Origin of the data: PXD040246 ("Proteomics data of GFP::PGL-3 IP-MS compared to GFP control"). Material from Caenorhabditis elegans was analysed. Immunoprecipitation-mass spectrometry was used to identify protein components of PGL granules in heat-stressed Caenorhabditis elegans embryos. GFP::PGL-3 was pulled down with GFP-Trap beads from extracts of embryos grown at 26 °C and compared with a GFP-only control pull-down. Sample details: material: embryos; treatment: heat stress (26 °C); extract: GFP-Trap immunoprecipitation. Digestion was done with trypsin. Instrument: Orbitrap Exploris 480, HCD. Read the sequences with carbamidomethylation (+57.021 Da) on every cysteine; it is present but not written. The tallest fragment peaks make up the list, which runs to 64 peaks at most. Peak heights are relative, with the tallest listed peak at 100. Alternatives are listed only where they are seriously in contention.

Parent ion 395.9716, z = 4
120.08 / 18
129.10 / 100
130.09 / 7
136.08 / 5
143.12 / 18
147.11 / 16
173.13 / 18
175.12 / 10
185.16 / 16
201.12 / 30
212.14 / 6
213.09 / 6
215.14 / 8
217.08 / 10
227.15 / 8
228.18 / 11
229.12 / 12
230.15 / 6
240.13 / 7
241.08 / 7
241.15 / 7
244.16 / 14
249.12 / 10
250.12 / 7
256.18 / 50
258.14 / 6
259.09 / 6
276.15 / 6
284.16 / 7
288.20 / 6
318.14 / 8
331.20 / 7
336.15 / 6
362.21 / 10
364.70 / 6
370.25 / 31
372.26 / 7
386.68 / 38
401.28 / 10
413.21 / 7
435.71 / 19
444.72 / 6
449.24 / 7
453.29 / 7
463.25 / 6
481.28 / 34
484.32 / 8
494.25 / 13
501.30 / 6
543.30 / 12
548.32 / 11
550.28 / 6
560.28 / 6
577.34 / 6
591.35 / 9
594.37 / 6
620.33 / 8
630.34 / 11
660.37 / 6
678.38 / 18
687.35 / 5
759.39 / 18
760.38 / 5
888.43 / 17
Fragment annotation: 147.11 (y1+) | 244.16 (y2+) | 372.26 (y3+) | 501.30 (y4+) | 630.34 (y5+) | 759.39 (y6+) | 888.43 (y7+) | 444.72 (y7++) | 494.25 (y8++) | 256.18 (b2+) | 481.28 (b4+) | 241.15 (b4++) | 594.37 (b5+) | 129.10 (y1-H2O+) | 130.09 (y1-NH3+) | 435.71 (y7-H2O++) | 120.08 (b2-NH3++) | 577.34 (b5-NH3+) | 228.18 (a2+) | 453.29 (a4+)
Hits:
#1 RVPQLVEEEEKPK: 99%
Elemental formula: C69H117N19O23
Error: +0.2 ppm
Intensity explained: 46%
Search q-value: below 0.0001
Source protein: Probable coatomer subunit gamma (copg-1, Q22498)
Protein positions: 588-600
Protein's organism: Caenorhabditis elegans
Neutral mass: 1579.857 Da
Residues the ladder does not order: R1-V2, P3-Q4